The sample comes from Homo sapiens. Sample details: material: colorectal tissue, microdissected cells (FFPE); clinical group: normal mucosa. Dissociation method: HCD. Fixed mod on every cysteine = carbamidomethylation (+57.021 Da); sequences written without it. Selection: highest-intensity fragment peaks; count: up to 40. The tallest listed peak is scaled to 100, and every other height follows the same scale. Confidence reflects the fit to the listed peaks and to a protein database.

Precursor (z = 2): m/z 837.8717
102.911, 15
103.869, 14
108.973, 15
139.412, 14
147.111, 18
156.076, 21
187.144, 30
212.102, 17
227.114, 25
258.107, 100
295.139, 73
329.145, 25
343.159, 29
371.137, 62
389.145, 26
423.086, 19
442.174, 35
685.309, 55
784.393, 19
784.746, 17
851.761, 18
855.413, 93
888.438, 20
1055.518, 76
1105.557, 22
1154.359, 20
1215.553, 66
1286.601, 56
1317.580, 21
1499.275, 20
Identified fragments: y1 at 156.076, y2 at 227.114, y6 at 685.309, y7 at 784.393, y8 at 855.413, y10 at 1055.518, y11 at 1215.553, y12 at 1286.601, b3 at 258.107, b4 at 389.145, b4-H2O at 371.137, b5-H2O at 442.174
Best hit: EGAMACTVAVEESIAH
Confidence: good
Monoisotopic mass: 1673.7389 Da
Precursor error: -6.0 ppm
Matched intensity: 61%
Bonds covered: 9 of 15
Protein: NADPH-dependent 3-demethoxyubiquinone 3-hydroxylase, mitochondrial (COQ7, Q99807)
Position in protein: 132-147